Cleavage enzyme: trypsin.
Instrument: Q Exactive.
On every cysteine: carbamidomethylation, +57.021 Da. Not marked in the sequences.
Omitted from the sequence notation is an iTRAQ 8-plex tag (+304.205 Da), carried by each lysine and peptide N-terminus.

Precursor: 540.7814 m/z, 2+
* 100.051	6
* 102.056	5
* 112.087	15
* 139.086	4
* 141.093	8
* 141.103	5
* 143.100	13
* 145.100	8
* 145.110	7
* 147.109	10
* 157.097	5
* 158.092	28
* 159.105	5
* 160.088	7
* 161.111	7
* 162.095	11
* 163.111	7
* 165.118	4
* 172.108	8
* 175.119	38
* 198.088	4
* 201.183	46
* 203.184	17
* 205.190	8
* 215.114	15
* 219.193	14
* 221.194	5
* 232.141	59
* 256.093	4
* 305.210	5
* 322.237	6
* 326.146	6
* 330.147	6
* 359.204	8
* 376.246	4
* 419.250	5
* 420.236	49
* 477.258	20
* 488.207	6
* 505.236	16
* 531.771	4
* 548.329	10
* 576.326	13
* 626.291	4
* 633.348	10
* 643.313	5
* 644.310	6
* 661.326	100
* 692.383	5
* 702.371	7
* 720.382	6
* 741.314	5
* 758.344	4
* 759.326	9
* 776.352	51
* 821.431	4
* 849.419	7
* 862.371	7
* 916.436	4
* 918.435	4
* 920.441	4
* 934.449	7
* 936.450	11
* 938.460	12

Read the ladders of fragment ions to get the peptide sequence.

The precursor is at m/z 540.7814, its charge is 2+, and its neutral mass is 1079.548 Da.

y series read C-terminus first; origin at water plus a proton (19.018):
y1 175.119: +156.101 = R
y2 232.141: +57.022 = G
y 505.236: +273.095 = a gap consistent with C(+57.02) + L/I, or S + W
y 661.326: +156.090 = a gap consistent with R, or G + V
Delta mass, final y ion to intact peptide (MH+): 419.23 = D with the terminal +304.21

The b series goes from the N-terminus, and its starting value is a proton (1.007):
b1 420.236: +419.229 = D with the terminal +304.21
b2 477.258: +57.022 = G
b3 576.326: +99.068 = V
b4 633.348: +57.022 = G
b5 720.382: +87.034 = S
b6 849.419: +129.037 = E
Interval from the last b ion to the full peptide (MH+ less H2O): 213.13 = a gap consistent with G + R, or N + V

Calculated mass 1079.551 Da; matched peptide DGVGSEGR.

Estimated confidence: 0.99
Assignments:
  175.12 y1
  232.14 y2
  505.24 y5
  661.33 y7
  420.24 b1
  477.26 b2
  576.33 b3
  633.35 b4
  720.38 b5
  849.42 b6
  158.09 y1-NH3
  215.11 y2-NH3
  488.21 y5-NH3
  643.31 y7-H2O
  644.31 y7-NH3
  702.37 b5-H2O
  548.33 a3
  692.38 a5
  821.43 a6
  531.77 precursor-H2O++
  157.10 int(GV)
  102.06 imm. E
  112.09 imm. R-NH3
  305.21 tag ion